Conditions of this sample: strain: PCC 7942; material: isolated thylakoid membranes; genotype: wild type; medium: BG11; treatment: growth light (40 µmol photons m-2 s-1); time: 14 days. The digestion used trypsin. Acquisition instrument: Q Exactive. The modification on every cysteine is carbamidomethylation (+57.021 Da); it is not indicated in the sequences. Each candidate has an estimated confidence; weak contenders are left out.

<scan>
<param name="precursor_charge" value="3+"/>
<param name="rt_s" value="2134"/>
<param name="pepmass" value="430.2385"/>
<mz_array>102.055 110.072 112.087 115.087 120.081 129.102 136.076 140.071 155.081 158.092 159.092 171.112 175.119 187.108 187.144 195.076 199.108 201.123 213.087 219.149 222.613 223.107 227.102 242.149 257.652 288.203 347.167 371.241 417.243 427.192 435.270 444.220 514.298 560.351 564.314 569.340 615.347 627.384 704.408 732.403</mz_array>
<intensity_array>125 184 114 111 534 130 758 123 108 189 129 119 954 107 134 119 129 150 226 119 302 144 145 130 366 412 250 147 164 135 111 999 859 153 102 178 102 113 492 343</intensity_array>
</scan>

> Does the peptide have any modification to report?
The answer is no.

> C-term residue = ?
Arginine, R.

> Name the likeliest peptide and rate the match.
#1 TLRPTYLPGDR [confident, 99%]

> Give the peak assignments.
175.119: y1; 347.167: y3; 444.220: y4; 222.613: y4++; 371.241: b3; 569.340: b5; 732.403: b6; 158.092: y1-NH3; 427.192: y4-NH3; 187.144: a2; 704.408: a6; 155.081: int. PG; 171.112: int. PT-CO; 199.108: int. PT; 112.087: Imm-R-NH3; 136.076: Imm-Y

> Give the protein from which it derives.
Nucleotide binding protein, PINc (Synpcc7942_2383, Q31KK6), residues 309 to 319 (not unique: other genes encoding it, 1).